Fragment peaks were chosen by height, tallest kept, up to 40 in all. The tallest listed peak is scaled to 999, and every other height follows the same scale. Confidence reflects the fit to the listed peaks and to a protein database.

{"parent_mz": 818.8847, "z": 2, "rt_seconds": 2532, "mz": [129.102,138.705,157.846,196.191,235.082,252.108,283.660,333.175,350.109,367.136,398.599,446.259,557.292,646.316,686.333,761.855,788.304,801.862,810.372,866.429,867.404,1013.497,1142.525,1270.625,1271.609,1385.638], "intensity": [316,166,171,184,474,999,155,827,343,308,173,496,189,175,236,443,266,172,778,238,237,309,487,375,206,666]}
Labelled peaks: 129.102 -> y1-H2O+ | 235.082 -> b2-NH3+ | 252.108 -> b2+ | 333.175 -> y3+ | 350.109 -> b3-NH3+ | 367.136 -> b3+ | 446.259 -> y4+ | 557.292 -> y5-H2O+ | 686.333 -> y6-NH3+ | 761.855 -> y12++ | 810.372 -> precursor-NH3++ | 866.429 -> y7+ | 1013.497 -> y8+ | 1142.525 -> y9+ | 1270.625 -> y10+ | 1385.638 -> y11+
Ranked matches: {"NHDKEFYQEIGEK": "99%"}
Chemical formula: C72H105N19O25 | Calculated monoisotopic mass: 1635.7529 Da | Precursor mass error: +1.2 ppm | Bond coverage: 8 of 12 | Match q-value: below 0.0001 | Taxon: Bacillus atrophaeus

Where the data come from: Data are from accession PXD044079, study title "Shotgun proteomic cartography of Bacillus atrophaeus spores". Sampled organism(s): Bacillus atrophaeus ATCC 9372. Experimental condition: strain: ATCC 9372; material: spores; extract: SDS-PAGE single band, trypsin digest. enzyme=trypsin. Which instrument? Q Exactive HF.